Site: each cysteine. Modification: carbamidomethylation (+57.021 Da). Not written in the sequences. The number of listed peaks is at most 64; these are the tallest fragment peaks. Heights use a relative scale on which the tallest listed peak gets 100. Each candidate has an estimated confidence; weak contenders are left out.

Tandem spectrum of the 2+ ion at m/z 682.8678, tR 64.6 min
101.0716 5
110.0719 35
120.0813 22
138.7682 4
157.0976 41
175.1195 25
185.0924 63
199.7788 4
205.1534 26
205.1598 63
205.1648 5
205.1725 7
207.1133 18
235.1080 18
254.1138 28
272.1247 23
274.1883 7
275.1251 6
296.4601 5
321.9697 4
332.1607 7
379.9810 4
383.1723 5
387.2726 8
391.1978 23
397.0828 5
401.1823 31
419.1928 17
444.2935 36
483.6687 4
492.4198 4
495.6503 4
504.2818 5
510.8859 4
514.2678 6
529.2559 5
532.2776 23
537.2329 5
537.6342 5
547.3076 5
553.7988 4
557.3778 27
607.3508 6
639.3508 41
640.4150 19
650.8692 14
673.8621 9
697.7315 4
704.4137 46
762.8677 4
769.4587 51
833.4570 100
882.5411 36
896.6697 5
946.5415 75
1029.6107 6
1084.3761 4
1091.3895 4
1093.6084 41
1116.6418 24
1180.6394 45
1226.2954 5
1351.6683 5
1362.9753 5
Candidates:
1) SPSFLEM[+15.9949]LGLVR (confidence 99%)
Mods: oxidation on M7
Formula: C61H101N15O18S
Mass error: +3.0 ppm
Matched intensity: 79%
Source protein: Paraneoplastic antigen-like protein 6A (PNMA6A, P0CW24)
Taxon: Homo sapiens
Observed mass: 1363.721 Da
Fragment matches:
y7: 833.4570
y8: 946.5415
b2: 185.0924
y7-64: 769.4587
y6: 704.4137
y10: 1180.6394
y9: 1093.6084
a2: 157.0976
y11^2: 639.3508
y8-64: 882.5411
y4: 444.2935
b4-18: 401.1823
b3-18: 254.1138
y5: 557.3778
y1: 175.1195
y10-64: 1116.6418
a4: 391.1978
b3: 272.1247
b5: 532.2776
imm. F: 120.0813
y6-64: 640.4150
int(SF): 235.1080
int(SF-28): 207.1133
b4: 419.1928
precursor-64^2: 650.8692
precursor-18^2: 673.8621
y3: 387.2726
y2: 274.1883
int(PSF): 332.1607
y11-64^2: 607.3508
y9-64: 1029.6107
b5-18: 514.2678
y9^2: 547.3076
a5: 504.2818

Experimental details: The material is from Homo sapiens. Sample conditions: strain: U2OS; material: cells; method: Q Exactive HF; fraction: F5. The proteins were cleaved with trypsin. The peptide ions were fragmented by HCD.